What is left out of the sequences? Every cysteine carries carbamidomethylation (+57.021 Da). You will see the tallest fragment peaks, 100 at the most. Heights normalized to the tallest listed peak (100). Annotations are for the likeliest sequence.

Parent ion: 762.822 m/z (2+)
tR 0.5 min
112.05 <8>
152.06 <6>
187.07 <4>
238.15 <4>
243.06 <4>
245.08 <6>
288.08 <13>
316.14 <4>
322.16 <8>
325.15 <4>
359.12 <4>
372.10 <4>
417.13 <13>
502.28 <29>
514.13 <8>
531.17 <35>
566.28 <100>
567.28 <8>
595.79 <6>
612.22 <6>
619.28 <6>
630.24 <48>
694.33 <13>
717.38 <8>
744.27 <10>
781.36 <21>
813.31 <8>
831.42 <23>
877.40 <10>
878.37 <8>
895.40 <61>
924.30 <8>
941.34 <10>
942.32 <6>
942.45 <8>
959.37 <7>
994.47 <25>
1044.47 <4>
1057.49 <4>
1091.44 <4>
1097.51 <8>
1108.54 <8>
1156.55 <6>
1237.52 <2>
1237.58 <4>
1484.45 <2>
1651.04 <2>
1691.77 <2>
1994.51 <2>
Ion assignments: y2 = 288.08; y8 = 994.47; y9 = 1108.54; y10++ = 612.22; b10 = 1237.58; b4-NH3 = 514.13; b3 or y3 = 417.13; b4 or y4 = 531.17
Interpretation: [+42.0106]-MQDNTSM[+15.9949]QNEIR
Conf.: 0.85
Chemical formula: C58H97N19O25S2 | Calculated monoisotopic mass: 1523.6344 Da | Matched intensity: 18% | Protein match: Uncharacterized protein (C24_LOCUS12699, A0A5S9XC80) | Residues: 1-12 | Residues whose order the peaks leave open: M1-Q2, T5-E10, I11-R12

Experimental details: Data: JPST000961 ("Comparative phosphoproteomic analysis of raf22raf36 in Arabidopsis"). Material from Arabidopsis thaliana was analysed. Digest: trypsin. The experiment used TripleTOF 5600 as its mass spectrometer. Fragment m/z values are accurate only to about 0.5.